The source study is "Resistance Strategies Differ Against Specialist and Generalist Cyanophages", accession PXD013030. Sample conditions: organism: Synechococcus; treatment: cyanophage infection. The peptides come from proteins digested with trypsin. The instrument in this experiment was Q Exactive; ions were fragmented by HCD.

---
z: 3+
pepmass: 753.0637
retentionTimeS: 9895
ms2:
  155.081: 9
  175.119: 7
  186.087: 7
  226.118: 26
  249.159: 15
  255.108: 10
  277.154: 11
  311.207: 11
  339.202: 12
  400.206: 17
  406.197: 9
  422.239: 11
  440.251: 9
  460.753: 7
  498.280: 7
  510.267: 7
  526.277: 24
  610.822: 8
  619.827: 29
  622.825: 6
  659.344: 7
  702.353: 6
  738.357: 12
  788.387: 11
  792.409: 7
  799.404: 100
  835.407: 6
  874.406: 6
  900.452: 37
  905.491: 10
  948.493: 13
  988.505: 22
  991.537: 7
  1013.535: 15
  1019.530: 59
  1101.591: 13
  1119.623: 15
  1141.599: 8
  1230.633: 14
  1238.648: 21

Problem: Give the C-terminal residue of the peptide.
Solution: R (arginine).

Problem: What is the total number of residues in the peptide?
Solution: It has 22 residues.

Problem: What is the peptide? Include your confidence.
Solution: FGAHLPDPLAPGALTPAQQAER
Certainty: 99%
Lower-ranked matches: none close

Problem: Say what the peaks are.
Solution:
y7 799.40
b10 1019.53
y8 900.45
y12^2 619.83
APG internal 226.12
b5 526.28
y12 1238.65
y7^2 400.21
y9 1013.54
b9 948.49
b7 738.36
LAPG internal 339.20
PG internal 155.08
PGALT internal 440.25
y12-H2O^2 610.82
y11 1141.60
a10 991.54
a5 498.28
y1 175.12
b10^2 510.27
b8 835.41
y6 702.35
b13^2 622.83
Probably mixed in: YLELSLEQVEQR, 2+, precursor 753.89. Ions: b2 277.15, b3 406.20, y5 659.34, y6 788.39, y8 988.51, y9 1101.59, y10 1230.63